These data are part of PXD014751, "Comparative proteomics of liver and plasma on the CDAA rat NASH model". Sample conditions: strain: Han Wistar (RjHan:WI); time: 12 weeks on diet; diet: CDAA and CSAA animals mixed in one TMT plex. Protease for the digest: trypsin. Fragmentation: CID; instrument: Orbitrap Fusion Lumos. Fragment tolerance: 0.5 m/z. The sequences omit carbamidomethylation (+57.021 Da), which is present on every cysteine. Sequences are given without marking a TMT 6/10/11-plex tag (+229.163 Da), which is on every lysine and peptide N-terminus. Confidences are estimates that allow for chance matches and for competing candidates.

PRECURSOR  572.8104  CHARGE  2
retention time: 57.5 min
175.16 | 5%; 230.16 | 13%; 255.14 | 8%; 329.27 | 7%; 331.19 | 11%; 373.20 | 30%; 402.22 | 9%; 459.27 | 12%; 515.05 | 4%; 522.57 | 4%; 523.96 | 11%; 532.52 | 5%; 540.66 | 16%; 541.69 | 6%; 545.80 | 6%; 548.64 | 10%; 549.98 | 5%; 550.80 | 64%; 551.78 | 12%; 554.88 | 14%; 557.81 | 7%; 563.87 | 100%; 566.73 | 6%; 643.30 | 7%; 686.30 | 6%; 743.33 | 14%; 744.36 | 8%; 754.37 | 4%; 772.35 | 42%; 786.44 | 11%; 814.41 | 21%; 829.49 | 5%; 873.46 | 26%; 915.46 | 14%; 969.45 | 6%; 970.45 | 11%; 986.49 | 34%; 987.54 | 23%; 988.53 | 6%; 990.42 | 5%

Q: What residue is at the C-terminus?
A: Arginine, written R.

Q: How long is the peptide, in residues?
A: 9 residues in total.

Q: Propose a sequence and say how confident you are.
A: TAGPSETPR
Conf.: near certain, 99%

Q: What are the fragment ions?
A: {"y1": 175.16, "y2-NH3": 255.14, "b1": 331.19, "y3": 373.20, "b2": 402.22, "b3": 459.27, "parent-H2O 2+": 563.87, "b5": 643.30, "y6": 686.30, "y7": 743.33, "b6-H2O": 754.37, "b6": 772.35, "y8": 814.41, "b7": 873.46, "b8": 970.45}

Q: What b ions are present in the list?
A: b1, b2, b3, b5, b6, b7 and b8.

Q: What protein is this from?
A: Transmembrane protein 245 (Tmem245, D3ZXD8), residues 26 to 34; the same sequence is also encoded elsewhere (other genes: 1).

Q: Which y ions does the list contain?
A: y1, y3, y6, y7 and y8.

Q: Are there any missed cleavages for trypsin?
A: No missed cleavages.